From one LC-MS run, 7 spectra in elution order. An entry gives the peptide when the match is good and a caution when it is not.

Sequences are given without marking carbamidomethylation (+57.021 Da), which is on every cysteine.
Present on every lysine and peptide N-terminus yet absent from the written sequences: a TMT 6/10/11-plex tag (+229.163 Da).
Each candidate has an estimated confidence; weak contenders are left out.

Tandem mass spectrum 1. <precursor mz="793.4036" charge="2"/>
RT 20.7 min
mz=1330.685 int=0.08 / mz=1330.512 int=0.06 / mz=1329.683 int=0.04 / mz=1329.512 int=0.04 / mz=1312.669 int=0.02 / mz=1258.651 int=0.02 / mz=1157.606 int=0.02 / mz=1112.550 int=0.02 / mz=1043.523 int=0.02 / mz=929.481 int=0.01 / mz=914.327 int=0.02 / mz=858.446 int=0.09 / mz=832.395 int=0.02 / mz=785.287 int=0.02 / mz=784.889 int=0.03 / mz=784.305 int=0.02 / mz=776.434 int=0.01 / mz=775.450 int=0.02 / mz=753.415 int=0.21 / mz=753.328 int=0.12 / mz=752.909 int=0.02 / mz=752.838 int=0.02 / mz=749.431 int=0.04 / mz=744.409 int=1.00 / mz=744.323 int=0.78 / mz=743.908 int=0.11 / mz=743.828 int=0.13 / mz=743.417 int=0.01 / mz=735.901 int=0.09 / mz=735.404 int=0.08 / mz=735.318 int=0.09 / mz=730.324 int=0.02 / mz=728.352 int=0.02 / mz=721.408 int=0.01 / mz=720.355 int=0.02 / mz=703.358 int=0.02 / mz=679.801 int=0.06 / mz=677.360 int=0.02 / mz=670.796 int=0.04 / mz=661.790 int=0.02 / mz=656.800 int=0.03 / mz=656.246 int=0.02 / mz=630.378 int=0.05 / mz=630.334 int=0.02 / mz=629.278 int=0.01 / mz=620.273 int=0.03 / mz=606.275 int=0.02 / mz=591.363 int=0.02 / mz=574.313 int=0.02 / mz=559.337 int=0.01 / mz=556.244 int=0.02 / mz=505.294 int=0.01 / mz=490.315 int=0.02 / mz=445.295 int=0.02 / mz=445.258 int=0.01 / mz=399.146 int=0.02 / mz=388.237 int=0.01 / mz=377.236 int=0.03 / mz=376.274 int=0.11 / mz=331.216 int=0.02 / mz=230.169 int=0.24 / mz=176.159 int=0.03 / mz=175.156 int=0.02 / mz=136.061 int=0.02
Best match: TGGANLDANS[+79.9663]K
P(correct): 0.99
Theoretical neutral mass: 1584.7914 Da
Share of listed intensity explained: 40%
Fragment ions:
  230.169 cleaved tag
  331.216 b1
  376.274 y1
  388.237 b2
  445.258 b3
  445.295 y2-98
  559.337 y3-98
  630.334 b5
  630.378 y4-98
  728.352 y4
  743.417 b6
  744.409 p-98^2
  784.889 p-17^2
  858.446 b7
  929.481 b8
  1043.523 b9
  1112.550 b10-98
  1157.606 y10-98

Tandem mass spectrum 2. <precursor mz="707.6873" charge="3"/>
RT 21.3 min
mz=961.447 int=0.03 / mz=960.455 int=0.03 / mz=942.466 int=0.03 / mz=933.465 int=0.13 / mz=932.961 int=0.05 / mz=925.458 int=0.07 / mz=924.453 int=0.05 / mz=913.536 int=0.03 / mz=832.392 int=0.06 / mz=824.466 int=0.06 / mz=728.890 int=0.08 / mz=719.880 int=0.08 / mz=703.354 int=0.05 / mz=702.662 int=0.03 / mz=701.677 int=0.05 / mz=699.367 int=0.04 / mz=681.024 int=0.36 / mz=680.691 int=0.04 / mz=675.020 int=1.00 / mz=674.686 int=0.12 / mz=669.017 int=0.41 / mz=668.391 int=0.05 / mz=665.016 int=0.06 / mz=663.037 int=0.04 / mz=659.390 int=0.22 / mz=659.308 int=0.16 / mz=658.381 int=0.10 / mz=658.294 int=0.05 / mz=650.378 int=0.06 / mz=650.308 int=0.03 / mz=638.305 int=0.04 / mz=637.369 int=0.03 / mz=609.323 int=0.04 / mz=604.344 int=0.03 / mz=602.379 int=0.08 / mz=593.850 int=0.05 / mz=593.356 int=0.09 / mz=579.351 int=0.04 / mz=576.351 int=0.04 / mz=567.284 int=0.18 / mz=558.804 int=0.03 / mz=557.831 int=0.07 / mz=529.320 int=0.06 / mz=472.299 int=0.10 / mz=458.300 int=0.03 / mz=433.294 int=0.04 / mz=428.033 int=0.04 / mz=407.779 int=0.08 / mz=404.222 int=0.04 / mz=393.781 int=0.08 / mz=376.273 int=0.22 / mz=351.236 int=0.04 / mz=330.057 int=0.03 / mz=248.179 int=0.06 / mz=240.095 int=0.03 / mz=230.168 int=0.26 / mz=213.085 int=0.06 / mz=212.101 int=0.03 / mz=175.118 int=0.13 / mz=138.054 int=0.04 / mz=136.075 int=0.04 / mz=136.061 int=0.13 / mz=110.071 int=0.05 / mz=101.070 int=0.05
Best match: KNIENGAS[+79.9663]SDYAASR
P(correct): 0.50
Could also be: KNIENGASS[+79.9663]DYAASR (confidence 0.50)
Same sequence; the site is what is uncertain.
Fragment ions (first sequence):
  136.075 imm. Y
  175.118 y1
  230.168 cleaved tag
  351.236 b2^2
  404.222 y4
  407.779 b3^2
  472.299 b4^2
  529.320 b5^2
  557.831 b6^2
  567.284 y5
  675.020 p-98^3
  701.677 p-18^3
  728.890 b10-98^2

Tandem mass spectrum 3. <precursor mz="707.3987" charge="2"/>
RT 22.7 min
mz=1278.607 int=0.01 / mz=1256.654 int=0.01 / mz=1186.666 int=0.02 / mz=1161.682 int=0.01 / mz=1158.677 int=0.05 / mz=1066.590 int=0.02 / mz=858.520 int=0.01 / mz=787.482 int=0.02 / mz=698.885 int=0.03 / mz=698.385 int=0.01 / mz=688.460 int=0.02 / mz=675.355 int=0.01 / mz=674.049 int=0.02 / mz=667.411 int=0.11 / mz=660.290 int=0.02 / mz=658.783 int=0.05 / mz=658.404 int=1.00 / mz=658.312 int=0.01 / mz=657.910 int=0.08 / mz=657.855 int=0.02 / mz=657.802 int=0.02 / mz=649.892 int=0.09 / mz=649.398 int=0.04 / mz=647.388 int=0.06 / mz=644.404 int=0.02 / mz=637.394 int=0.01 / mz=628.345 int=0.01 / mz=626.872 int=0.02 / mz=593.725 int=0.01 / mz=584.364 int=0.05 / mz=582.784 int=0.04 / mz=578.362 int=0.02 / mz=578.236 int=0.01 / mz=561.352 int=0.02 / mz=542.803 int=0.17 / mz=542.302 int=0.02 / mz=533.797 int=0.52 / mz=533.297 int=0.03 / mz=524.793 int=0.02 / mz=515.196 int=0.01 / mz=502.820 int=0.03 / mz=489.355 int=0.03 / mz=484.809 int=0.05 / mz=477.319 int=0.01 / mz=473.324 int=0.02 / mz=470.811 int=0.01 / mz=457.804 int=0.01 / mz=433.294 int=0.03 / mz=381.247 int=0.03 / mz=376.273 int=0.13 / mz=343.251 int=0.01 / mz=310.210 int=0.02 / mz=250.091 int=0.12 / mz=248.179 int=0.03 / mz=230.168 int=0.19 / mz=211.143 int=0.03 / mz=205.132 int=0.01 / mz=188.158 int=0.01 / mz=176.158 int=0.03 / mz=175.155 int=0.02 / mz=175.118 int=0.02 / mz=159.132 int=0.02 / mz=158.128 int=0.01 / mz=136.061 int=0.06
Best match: LSES[+79.9663]VRGK
P(correct): 0.75
Could also be: LS[+79.9663]ESVRGK (confidence 0.20)
Same sequence; the site is what is uncertain.
Fragment ions (first sequence):
  230.168 cleaved tag
  343.251 b1
  376.273 y1
  433.294 y2
  628.345 b4-98
  658.404 p-98^2
  688.460 y4
  698.385 p-18^2
  698.885 p-17^2

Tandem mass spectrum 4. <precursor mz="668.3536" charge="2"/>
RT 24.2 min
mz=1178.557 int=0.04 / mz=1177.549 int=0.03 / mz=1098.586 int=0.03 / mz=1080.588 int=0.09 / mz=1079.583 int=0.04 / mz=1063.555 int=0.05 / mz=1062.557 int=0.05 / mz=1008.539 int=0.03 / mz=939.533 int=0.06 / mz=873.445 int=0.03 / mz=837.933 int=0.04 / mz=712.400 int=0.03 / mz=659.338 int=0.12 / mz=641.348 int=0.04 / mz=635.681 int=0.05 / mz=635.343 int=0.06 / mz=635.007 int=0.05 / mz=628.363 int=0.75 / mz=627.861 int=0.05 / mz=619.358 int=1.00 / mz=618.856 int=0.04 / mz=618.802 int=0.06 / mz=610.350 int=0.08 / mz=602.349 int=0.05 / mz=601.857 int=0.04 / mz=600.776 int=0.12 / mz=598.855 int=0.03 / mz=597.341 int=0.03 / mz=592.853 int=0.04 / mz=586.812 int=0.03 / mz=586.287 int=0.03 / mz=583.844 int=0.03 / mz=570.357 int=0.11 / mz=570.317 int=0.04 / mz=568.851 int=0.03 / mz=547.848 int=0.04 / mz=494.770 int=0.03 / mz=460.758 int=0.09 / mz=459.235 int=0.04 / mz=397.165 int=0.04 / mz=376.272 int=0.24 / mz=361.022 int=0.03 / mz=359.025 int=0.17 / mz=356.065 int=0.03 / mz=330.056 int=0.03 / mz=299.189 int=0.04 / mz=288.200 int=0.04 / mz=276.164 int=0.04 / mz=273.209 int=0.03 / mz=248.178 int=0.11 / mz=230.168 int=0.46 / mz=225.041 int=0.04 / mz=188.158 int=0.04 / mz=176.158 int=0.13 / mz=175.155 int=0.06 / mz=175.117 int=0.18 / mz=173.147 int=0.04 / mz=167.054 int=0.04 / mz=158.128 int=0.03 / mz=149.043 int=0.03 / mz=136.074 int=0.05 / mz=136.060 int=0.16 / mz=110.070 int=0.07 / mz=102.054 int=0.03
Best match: S[+79.9663]GGITVSHLR
P(correct): 0.90
Theoretical neutral mass: 1334.6911 Da
Share of listed intensity explained: 35%
Fragment ions:
  110.070 imm. H
  175.117 y1
  230.168 cleaved tag
  288.200 y2
  397.165 b1
  619.358 p-98^2
  659.338 p-18^2
  712.400 y6
  939.533 y9

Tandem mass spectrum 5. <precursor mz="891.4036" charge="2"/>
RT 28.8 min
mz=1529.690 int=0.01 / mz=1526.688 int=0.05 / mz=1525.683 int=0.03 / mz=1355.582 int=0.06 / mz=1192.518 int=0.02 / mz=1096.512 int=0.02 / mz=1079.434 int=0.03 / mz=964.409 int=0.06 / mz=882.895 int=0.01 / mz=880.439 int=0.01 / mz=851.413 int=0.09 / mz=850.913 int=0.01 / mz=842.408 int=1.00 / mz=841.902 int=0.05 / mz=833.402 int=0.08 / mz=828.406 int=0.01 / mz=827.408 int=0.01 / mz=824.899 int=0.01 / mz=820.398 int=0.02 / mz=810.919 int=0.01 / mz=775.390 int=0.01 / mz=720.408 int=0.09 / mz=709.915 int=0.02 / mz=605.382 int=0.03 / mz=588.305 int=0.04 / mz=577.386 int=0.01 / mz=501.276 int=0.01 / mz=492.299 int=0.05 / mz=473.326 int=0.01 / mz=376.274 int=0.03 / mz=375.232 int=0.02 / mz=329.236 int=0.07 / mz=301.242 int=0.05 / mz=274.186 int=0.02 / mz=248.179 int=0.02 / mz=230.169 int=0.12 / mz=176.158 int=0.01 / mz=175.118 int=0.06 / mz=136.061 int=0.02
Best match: VYIDCSESGS[+79.9663]TVR
P(correct): 0.75
Could also be: VYIDCSES[+79.9663]GSTVR (confidence 0.20)
Same sequence; the site is what is uncertain.
Fragment ions (first sequence):
  175.118 y1
  230.169 cleaved tag
  274.186 y2
  301.242 a1
  329.236 b1
  375.232 y3
  492.299 b2
  501.276 y5-98
  577.386 a3
  588.305 y6-98
  605.382 b3
  720.408 b4
  842.408 p-98^2
  880.439 b5
  964.409 y9-98
  1079.434 y10-98
  1096.512 b7
  1192.518 y11-98
  1355.582 y12-98

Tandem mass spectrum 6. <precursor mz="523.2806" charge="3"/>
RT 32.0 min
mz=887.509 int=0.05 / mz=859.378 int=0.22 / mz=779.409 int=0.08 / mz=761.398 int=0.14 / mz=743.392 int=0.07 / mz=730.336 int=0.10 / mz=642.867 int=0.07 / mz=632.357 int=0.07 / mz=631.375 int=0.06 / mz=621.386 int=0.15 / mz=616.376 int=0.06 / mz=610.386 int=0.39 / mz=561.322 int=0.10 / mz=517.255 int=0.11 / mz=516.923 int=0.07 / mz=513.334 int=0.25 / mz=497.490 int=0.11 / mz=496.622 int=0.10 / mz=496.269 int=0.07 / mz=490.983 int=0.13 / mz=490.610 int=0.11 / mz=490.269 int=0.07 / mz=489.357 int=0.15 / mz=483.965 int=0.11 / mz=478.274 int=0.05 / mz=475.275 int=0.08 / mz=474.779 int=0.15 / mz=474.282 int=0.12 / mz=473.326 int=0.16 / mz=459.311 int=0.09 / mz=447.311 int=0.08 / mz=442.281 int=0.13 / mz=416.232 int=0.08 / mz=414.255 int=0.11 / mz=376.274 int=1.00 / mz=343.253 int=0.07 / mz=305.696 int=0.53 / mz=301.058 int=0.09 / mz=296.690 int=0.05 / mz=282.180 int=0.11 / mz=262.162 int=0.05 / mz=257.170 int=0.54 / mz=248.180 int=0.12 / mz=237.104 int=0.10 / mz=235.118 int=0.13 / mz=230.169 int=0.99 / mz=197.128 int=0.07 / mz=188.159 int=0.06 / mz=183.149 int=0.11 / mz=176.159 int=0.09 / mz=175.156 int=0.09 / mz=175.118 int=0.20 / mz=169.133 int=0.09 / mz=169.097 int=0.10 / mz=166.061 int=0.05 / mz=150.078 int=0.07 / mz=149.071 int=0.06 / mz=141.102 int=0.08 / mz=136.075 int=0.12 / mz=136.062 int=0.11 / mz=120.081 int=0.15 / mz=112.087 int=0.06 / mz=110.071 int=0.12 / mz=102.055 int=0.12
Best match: T[+79.9663]TFAEVPHK
P(correct): 0.60
Could also be: TT[+79.9663]FAEVPHK (confidence 0.35)
Same sequence; the site is what is uncertain.
Fragment ions (first sequence):
  102.055 imm. E
  110.071 imm. H
  120.081 imm. F
  230.169 cleaved tag
  257.170 y2^2
  305.696 y3^2
  376.274 y1
  414.255 b2-98
  513.334 y2
  561.322 b3-98
  610.386 y3
  632.357 b4-98
  730.336 b4
  761.398 b5-98
  859.378 b5

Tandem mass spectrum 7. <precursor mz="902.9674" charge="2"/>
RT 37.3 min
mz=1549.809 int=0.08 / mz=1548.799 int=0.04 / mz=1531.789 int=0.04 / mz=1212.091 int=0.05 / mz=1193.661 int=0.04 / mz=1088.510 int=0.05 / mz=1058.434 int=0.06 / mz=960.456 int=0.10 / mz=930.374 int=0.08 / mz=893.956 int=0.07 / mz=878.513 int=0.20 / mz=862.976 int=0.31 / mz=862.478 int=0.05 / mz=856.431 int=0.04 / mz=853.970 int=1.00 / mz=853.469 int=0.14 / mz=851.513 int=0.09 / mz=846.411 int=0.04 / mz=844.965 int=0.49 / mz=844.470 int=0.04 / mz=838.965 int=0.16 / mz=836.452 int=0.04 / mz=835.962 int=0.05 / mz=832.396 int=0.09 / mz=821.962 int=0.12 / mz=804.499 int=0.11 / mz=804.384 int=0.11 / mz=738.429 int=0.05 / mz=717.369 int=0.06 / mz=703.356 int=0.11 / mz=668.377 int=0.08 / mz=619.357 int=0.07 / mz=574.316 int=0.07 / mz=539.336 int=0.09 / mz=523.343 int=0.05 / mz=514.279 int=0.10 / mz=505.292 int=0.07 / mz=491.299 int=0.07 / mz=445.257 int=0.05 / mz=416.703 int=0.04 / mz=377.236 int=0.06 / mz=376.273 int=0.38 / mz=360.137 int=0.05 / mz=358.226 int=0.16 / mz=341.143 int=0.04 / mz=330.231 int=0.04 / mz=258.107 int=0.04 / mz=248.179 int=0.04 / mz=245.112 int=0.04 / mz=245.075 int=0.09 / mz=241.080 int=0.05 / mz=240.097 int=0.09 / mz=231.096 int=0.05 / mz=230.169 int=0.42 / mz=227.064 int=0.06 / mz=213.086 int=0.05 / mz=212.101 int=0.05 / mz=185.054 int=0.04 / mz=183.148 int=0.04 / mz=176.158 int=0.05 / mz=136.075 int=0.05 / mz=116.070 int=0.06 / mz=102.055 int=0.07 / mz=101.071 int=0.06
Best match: QSS[+79.9663]LNDINTFK
P(correct): 0.98
Theoretical neutral mass: 1803.9174 Da
Share of listed intensity explained: 38%
Fragment ions:
  101.071 imm. Q
  230.169 cleaved tag
  330.231 a1
  358.226 b1
  376.273 y1
  445.257 b2
  514.279 b3-98
  523.343 y2
  738.429 y4
  851.513 y5
  853.970 p-98^2
  856.431 b6-98
  893.956 p-18^2
  1193.661 y8

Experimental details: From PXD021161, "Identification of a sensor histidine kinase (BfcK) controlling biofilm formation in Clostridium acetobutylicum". Organism: Clostridium acetobutylicum. Recorded for this sample: medium: P2 fermentation medium. Proteolysis: trypsin. The measurements used Q Exactive as the mass spectrometer and HCD for fragmentation.